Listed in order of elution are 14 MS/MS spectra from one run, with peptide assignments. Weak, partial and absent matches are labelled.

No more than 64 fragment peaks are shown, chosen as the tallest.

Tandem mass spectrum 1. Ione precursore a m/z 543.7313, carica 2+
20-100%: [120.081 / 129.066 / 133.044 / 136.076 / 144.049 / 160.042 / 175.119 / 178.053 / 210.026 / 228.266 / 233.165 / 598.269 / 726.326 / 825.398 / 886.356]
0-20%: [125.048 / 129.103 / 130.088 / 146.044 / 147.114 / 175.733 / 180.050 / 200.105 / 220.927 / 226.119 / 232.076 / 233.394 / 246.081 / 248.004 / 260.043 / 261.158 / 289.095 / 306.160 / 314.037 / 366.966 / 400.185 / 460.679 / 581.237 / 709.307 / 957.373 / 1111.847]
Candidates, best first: {"GAAC(+57.02)QYEMR isolated at M+1": "99%"}
Modifications: carbamidomethylation on C4
Cleavages seen: 6 of 8
Explained peaks:
| m/z | ion |
|---|---|
| 129.066 | b2 |
| 726.326 | y5 |
| 598.269 | y4 |
| 175.119 | y1 |
| 886.356 | y6 |
| 136.076 | imm. Y |
| 133.044 | imm. C(cam) |
| 306.160 | y2 |
| 200.105 | b3 |
| 581.237 | y4-17 |

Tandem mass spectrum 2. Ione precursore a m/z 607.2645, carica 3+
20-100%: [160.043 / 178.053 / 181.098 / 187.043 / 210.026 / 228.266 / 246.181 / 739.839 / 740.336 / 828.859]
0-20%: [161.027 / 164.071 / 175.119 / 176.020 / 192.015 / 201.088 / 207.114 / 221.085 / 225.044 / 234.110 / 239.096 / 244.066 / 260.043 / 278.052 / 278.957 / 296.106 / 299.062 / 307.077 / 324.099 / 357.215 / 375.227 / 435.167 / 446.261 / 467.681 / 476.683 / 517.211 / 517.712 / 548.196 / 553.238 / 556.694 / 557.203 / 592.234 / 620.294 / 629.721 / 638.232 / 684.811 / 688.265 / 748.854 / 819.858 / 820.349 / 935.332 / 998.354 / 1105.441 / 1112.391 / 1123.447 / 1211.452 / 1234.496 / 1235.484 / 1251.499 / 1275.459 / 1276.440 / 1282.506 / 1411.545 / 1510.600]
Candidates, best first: {"YC(+57.02)QEH(+57.02)PC(+57.02)ENVAEVK": "60%", "YC(+57.02)QEHPC(+57.02)E(+57.02)NVAEVK": "10%", "other": "30%"}
Explained peaks for the first candidate:
| m/z | ion |
|---|---|
| 246.181 | y2 |
| 828.859 | y13^2 |
| 740.336 | y12-17^2 |
| 739.839 | y12-18^2 |
| 446.261 | y4 |
| 684.811 | y11^2 |
| 748.854 | y12^2 |
| 820.349 | y13-17^2 |
| 638.232 | b9^2 |
| 357.215 | y3-18 |
| 324.099 | b2 |
| 620.294 | y10^2 |
| 375.227 | y3 |
| 1275.459 | b9 |
| 296.106 | a2 |
| 629.721 | b9-17^2 |
| 819.858 | y13-18^2 |

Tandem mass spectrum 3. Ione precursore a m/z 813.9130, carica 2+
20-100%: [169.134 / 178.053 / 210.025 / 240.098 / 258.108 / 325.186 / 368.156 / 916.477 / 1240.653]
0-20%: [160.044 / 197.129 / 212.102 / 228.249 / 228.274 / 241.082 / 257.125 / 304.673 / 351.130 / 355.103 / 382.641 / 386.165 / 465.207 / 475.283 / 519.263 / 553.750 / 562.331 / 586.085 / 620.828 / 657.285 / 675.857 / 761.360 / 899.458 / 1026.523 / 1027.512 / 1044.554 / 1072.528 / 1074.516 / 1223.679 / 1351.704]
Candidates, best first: {"EQQPVQPQESSQIK isolated at M+1": "90%"}
Modifications: none
Cleavages seen: 4 of 13
Explained peaks:
| m/z | ion |
|---|---|
| 916.477 | y8 |
| 1240.653 | y11 |
| 240.098 | b2-18 |
| 325.186 | QPV internal |
| 258.108 | b2 |
| 368.156 | b3-18 |
| 169.134 | PV-28 internal |
| 1027.512 | y9-17 |
| 675.857 | y12-18^2 |
| 1026.523 | y9-18 |
| 257.125 | QQ internal |
| 620.828 | y11^2 |
| 657.285 | PQESSQ internal |
| 241.082 | b2-17 |
| 386.165 | b3 |
| 475.283 | y4 |
| 197.129 | PV internal |
| 899.458 | y8-17 |
| 465.207 | b4-18 |

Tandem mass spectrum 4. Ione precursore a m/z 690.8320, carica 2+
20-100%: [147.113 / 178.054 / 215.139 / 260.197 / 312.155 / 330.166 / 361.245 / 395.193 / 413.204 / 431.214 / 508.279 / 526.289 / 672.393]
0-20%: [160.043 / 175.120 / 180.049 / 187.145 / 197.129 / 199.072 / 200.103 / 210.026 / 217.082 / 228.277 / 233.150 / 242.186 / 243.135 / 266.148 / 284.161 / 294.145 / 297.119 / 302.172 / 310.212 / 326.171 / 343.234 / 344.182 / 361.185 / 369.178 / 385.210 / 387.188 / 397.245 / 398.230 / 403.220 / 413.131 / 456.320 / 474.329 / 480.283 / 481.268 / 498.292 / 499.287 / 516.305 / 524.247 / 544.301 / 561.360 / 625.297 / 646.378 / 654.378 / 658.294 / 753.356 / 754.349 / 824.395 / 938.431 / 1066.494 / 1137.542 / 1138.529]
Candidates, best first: {"EIAQNAQTYADR isolated at M+1": "90%"}
Modifications: none
Cleavages seen: 9 of 11
Explained peaks:
| m/z | ion |
|---|---|
| 215.139 | a2 |
| 938.431 | y8 |
| 824.395 | y7 |
| 625.297 | y5 |
| 243.135 | b2 |
| 1137.542 | y10 |
| 753.356 | y6 |
| 175.120 | y1 |
| 1066.494 | y9 |
| 361.185 | y3 |
| 524.247 | y4 |

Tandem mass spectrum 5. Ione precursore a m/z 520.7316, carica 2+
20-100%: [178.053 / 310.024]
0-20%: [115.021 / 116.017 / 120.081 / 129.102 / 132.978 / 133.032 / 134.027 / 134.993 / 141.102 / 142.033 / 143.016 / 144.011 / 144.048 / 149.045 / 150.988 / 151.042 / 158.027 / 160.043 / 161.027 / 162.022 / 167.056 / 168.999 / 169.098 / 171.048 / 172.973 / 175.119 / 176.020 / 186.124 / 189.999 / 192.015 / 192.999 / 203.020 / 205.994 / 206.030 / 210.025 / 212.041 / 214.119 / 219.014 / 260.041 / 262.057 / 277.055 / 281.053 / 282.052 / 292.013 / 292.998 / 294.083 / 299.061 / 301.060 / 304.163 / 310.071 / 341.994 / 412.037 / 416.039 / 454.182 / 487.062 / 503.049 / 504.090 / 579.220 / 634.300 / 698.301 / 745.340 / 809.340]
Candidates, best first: unassigned

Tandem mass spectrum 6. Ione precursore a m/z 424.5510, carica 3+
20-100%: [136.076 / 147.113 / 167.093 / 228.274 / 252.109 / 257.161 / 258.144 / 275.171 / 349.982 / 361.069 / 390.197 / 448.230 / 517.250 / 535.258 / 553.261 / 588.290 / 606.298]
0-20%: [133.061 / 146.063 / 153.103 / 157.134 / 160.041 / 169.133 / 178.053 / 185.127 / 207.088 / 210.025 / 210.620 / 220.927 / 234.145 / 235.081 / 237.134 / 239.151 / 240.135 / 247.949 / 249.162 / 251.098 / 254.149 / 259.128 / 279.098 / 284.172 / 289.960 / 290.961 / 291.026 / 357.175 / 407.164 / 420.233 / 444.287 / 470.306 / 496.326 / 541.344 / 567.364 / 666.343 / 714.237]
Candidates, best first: {"H(+57.02)GPVSAIYDQK": "55%", "(+57.02)-HGPVSAIYDQK": "20%", "other": "25%"}
Explained peaks for the first candidate:
| m/z | ion |
|---|---|
| 517.250 | b5-18 |
| 553.261 | y4 |
| 252.109 | b2 |
| 167.093 | a1 |
| 258.144 | y2-17 |
| 136.076 | imm. Y |
| 275.171 | y2 |
| 448.230 | b4 |
| 588.290 | b6-18 |
| 257.161 | y2-18 |
| 390.197 | y3 |
| 147.113 | y1 |
| 535.258 | b5 |
| 606.298 | b6 |
| 157.134 | AI-28 internal |
| 666.343 | y5 |
| 420.233 | a4 |
| 279.098 | YD internal |
| 254.149 | GPV internal |
| 259.128 | b5-18^2 |
| 185.127 | AI internal |

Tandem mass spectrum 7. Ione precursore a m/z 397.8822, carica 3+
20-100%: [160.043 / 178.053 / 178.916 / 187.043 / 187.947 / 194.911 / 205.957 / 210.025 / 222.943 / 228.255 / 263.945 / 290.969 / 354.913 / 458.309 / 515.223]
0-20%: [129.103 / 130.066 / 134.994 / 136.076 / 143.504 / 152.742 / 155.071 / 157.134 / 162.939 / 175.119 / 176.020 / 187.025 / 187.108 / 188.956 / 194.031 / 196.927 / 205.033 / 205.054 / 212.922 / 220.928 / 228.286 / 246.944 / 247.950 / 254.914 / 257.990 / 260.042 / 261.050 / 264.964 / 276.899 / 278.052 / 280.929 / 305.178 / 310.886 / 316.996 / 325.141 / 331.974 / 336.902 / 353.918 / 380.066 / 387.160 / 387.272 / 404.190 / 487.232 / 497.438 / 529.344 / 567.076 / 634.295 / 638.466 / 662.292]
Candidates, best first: {"DRDQFAALVR isolated at M+1": "85%", "other": "15%"}
Modifications: none
Cleavages seen: 6 of 9
Explained peaks:
| m/z | ion |
|---|---|
| 458.309 | y4 |
| 515.223 | b4 |
| 175.119 | y1 |
| 662.292 | b5 |
| 529.344 | y5 |
| 387.160 | b3 |
| 387.272 | y3 |
| 634.295 | a5 |

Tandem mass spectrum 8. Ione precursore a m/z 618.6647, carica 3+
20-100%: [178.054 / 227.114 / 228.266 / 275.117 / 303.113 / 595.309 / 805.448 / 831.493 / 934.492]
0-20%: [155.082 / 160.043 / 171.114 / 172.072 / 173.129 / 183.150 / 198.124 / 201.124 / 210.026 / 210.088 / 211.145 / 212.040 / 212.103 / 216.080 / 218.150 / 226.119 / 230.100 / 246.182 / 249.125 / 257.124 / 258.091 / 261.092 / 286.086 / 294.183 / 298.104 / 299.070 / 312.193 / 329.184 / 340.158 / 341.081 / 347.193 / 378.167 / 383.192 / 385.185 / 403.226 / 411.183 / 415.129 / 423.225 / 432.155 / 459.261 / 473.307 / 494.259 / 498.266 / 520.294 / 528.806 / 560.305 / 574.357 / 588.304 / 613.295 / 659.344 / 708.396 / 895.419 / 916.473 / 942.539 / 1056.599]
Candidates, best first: {"(+57.02)-AQQLDANPQGSLTLNVK": "40%", "other": "60%"}
Explained peaks:
| m/z | ion |
|---|---|
| 831.493 | y8 |
| 257.124 | b2 |
| 385.185 | b3 |
| 528.806 | y10^2 |
| 613.295 | b5 |
| 520.294 | y10-17^2 |
| 942.539 | y9-17 |
| 574.357 | y5 |
| 246.182 | y2 |
| 473.307 | y4 |
| 498.266 | b4 |
| 895.419 | b8 |
| 1056.599 | y10 |

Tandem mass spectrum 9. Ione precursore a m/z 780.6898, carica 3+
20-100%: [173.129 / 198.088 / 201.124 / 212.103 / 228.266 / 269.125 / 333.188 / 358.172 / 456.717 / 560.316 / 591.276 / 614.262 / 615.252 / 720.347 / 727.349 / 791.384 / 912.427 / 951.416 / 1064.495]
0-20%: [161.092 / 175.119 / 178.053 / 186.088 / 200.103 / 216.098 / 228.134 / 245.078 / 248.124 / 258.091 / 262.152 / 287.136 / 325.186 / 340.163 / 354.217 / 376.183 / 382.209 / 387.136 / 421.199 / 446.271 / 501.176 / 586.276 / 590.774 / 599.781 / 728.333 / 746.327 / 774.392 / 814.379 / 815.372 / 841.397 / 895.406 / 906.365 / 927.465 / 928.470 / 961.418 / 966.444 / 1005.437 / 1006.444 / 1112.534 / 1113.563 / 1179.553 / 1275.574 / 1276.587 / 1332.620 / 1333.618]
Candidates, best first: {"FGC(+57.02)GPGGIC(+57.02)VGPNIC(+57.02)AC(+57.02)NLASR isolated at M+3": "98%"}
Modifications: carbamidomethylation on C3, carbamidomethylation on C9, carbamidomethylation on C15 and carbamidomethylation on C17
Cleavages seen: 13 of 21
Explained peaks:
| m/z | ion |
|---|---|
| 951.416 | y8 |
| 791.384 | y7 |
| 269.125 | GPN internal |
| 212.103 | GPG internal |
| 720.347 | y6 |
| 1064.495 | y9 |
| 560.316 | y5 |
| 333.188 | y3 |
| 262.152 | y2 |
| 1333.618 | y12+i |
| 746.327 | b8 |
| 175.119 | y1 |
| 1276.587 | y11+i |
| 382.209 | GPNI internal |
| 228.134 | GGI internal |
| 1275.574 | y11 |
| 325.186 | PNI internal |
| 1332.620 | y12 |
| 1006.444 | b10+i |
| 446.271 | y4 |
| 906.365 | b9 |
| 1005.437 | b10 |

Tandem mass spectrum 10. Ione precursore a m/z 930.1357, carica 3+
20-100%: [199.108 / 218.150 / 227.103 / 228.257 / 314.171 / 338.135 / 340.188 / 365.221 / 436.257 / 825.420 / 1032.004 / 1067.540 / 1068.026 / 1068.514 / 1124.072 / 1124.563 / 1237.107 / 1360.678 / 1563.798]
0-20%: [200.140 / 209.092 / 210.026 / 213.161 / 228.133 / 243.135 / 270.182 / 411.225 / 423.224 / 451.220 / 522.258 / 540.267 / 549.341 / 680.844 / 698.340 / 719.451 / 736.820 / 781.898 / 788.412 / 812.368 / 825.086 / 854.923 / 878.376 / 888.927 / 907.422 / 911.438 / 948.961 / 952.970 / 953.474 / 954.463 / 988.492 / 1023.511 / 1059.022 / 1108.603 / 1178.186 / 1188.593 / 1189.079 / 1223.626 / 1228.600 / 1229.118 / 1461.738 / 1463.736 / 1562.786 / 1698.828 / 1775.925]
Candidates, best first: {"AIEPELASAENVTTHDSSTNGLIAFAK isolated at M+2": "99%"}
Modifications: none
Cleavages seen: 17 of 26
Explained peaks:
| m/z | ion |
|---|---|
| 227.103 | EP internal |
| 340.188 | IEP internal |
| 436.257 | y4 |
| 1032.004 | y20^2 |
| 199.108 | EP-28 internal |
| 1237.107 | y24^2 |
| 1067.540 | y21^2 |
| 365.221 | y3 |
| 218.150 | y2 |
| 825.420 | y24^3+i |
| 1360.678 | y13 |
| 1124.072 | y22^2 |
| 1563.798 | y15+i |
| 314.171 | b3 |
| 411.225 | b4 |
| 549.341 | y5 |
| 953.474 | y18^2+i |
| 1223.626 | y12 |
| 1108.603 | y11 |
| 1461.738 | y14 |
| 988.492 | y19^2 |
| 1562.786 | y15 |
| 200.140 | y2-18 |
| 209.092 | EP-18 internal |
| 1228.600 | y24-17^2 |
| 952.970 | y18^2 |
| 243.135 | IE internal |
| 825.086 | y24^3 |
| 522.258 | b5-18 |
| 1188.593 | y23^2 |
| 1059.022 | y21-17^2 |
| 540.267 | b5 |
| 680.844 | y13^2 |
| 781.898 | y15^2 |
| 719.451 | y7 |

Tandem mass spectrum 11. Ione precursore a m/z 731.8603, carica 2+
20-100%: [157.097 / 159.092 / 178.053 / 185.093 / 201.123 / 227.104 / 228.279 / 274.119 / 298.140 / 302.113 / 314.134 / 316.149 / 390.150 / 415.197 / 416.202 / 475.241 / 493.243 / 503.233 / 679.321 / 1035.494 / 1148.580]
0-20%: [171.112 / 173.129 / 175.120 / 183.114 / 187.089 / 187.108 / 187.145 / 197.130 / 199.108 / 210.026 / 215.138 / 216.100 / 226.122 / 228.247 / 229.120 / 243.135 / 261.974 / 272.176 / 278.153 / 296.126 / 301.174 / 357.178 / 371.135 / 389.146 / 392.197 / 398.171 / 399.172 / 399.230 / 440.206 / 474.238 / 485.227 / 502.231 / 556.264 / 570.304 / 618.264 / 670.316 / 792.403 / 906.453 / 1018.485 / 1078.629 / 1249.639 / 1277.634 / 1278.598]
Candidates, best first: {"SPELENLWTNMK isolated at M+1": "99%"}
Modifications: none
Cleavages seen: 9 of 11
Explained peaks:
| m/z | ion |
|---|---|
| 159.092 | imm. W |
| 314.134 | b3 |
| 157.097 | a2 |
| 185.093 | b2 |
| 493.243 | y4 |
| 679.321 | y5 |
| 1035.494 | y8 |
| 475.241 | y4-18 |
| 1148.580 | y9 |
| 906.453 | y7 |
| 392.197 | y3 |
| 792.403 | y6 |
| 278.153 | y2 |
| 296.126 | b3-18 |
| 1277.634 | y10 |
| 357.178 | LEN internal |
| 1018.485 | y8-17 |
| 670.316 | b6 |
| 556.264 | b5 |

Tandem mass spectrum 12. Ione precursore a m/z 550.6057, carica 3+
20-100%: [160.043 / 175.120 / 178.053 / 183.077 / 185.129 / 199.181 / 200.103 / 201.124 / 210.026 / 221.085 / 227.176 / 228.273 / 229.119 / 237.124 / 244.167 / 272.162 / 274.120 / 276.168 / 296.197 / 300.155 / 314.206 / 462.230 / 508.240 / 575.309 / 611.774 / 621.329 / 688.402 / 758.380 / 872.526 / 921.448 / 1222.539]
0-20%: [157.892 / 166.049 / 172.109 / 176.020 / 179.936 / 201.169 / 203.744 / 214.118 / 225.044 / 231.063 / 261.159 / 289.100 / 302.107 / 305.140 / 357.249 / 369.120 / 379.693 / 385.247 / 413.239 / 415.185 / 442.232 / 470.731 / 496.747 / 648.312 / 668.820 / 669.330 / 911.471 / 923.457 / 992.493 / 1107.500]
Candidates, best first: {"AQIIDDAYHLMMAR isolated at M+2": "99%"}
Modifications: none
Cleavages seen: 9 of 13
Explained peaks:
| m/z | ion |
|---|---|
| 200.103 | b2 |
| 758.380 | y6 |
| 621.329 | y5 |
| 183.077 | b2-17 |
| 175.120 | y1 |
| 508.240 | y4 |
| 1222.539 | y10 |
| 611.774 | y10^2 |
| 921.448 | y7 |
| 992.493 | y8 |
| 415.185 | IDDA internal |
| 379.693 | y6^2 |
| 1107.500 | y9 |
| 496.747 | y8^2 |
| 172.109 | a2 |

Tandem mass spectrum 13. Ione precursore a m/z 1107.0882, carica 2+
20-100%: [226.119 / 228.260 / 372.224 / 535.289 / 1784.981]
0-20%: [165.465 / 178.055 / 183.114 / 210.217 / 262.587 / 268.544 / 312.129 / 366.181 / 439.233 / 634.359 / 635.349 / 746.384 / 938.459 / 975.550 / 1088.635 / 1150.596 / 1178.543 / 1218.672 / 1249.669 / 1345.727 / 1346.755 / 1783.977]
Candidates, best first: {"VGGNTPNNLQEIELVVYPQK isolated at M+1": "90%"}
Modifications: none
Cleavages seen: 7 of 19
Explained peaks:
| m/z | ion |
|---|---|
| 372.224 | y3 |
| 535.289 | y4 |
| 226.119 | PQ internal |
| 1784.981 | y15+i |
| 1783.977 | y15 |
| 975.550 | y8 |
| 634.359 | y5 |
| 1345.727 | y11 |
| 1088.635 | y9 |
| 439.233 | PNNL internal |

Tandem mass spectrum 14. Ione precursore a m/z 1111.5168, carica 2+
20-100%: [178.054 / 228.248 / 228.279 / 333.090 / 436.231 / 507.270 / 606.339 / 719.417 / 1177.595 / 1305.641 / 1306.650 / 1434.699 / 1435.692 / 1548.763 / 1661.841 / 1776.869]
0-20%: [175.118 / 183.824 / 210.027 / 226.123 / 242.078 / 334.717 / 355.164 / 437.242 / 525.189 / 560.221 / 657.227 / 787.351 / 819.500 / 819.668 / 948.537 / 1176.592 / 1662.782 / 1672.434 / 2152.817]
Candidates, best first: {"DGC(+57.02)LNNIEENDEVLVAGFGR isolated at M+1": "55%", "DGC(+57.02)LNNIEEN(+0.98)DEVLVAGFGR": "45%"}
Explained peaks for the first candidate:
| m/z | ion |
|---|---|
| 1435.692 | y13+i |
| 507.270 | y5 |
| 1434.699 | y13 |
| 1306.650 | y12+i |
| 436.231 | y4 |
| 719.417 | y7 |
| 606.339 | y6 |
| 333.090 | b3 |
| 1305.641 | y12 |
| 1177.595 | y11+i |
| 1661.841 | y15 |
| 787.351 | b7 |
| 1176.592 | y11 |
| 175.118 | y1 |
| 657.227 | b6-17 |
| 560.221 | b5 |

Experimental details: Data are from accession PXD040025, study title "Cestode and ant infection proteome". Sample: Temnothorax nylanderi. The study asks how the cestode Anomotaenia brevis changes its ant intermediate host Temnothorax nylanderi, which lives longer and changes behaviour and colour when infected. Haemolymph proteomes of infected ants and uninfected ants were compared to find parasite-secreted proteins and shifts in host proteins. Digestion of the proteins employed trypsin. Peptides were fragmented with HCD and the spectra were recorded on Q Exactive HF.